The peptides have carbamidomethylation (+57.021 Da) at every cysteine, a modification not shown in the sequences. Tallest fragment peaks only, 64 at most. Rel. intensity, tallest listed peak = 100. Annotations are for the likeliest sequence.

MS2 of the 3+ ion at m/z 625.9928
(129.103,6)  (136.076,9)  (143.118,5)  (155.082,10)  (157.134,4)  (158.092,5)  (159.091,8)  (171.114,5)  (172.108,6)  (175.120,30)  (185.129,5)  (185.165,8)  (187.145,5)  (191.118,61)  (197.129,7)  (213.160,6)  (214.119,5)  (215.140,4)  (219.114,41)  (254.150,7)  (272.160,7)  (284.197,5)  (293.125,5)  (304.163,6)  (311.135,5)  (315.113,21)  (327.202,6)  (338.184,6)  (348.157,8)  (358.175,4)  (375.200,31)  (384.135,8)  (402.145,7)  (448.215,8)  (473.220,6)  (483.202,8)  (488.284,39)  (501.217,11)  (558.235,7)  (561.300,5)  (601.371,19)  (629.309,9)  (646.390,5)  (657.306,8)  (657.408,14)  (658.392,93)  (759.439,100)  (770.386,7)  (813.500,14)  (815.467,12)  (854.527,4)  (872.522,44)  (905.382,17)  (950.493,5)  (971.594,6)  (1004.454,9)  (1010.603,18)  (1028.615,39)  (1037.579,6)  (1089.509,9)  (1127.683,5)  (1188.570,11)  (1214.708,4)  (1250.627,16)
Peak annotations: 175.120 (y1 +R); 304.163 (y2 +E); 375.200 (y3 +A); 488.284 (y4 +L); 601.371 (y5 +L); 658.392 (y6 +G); 759.439 (y7 +T); 872.522 (y8 +L); 971.594 (y9 +V); 1028.615 (y10 +G); 1127.683 (y11 +V); 1214.708 (y12 +S); 219.114 (b2 +AF); 348.157 (b3 +E); 905.382 (b9); 1004.454 (b10 +V); 158.092 (y1-NH3); 358.175 (y3-NH3); 1010.603 (y10-H2O); 191.118 (a2); 143.118 (internal GL-CO); 155.082 (internal PG); 157.134 (internal LA-CO); 171.114 (internal GL); 185.129 (internal LA); 185.165 (internal VL-CO); 187.145 (internal LT-CO); 197.129 (internal LT-H2O); 213.160 (internal VL); 215.140 (internal LT); 254.150 (internal LTG-H2O); 272.160 (internal LTG); 284.197 (internal GLL); 315.113 (internal PGC); 402.145 (internal PGCS); 501.217 (internal PGCSV); 558.235 (internal PGCSVG)
Proposed peptide: AFEPGCSVGVLTGLLAER (confident)
Elemental formula: C82H134N22O26S
Theoretical neutral mass: 1874.9560 Da
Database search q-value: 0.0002
Protein: Trans-aconitate 2-methyltransferase (tam1, A0ABY3YT96)
Position in protein: 59-76
Taxon: Streptomyces rimosus

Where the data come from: Source species: Streptomyces rimosus subsp. rimosus. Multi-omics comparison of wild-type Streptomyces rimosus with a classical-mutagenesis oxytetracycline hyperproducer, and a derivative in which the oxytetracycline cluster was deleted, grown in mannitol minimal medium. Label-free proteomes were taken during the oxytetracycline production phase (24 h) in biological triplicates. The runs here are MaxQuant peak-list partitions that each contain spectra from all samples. The sample: material: cells. Protease for the digest: trypsin. The instrument in this experiment was Q Exactive HF. The software merged each recognised isotope cluster into one peak at charge 1.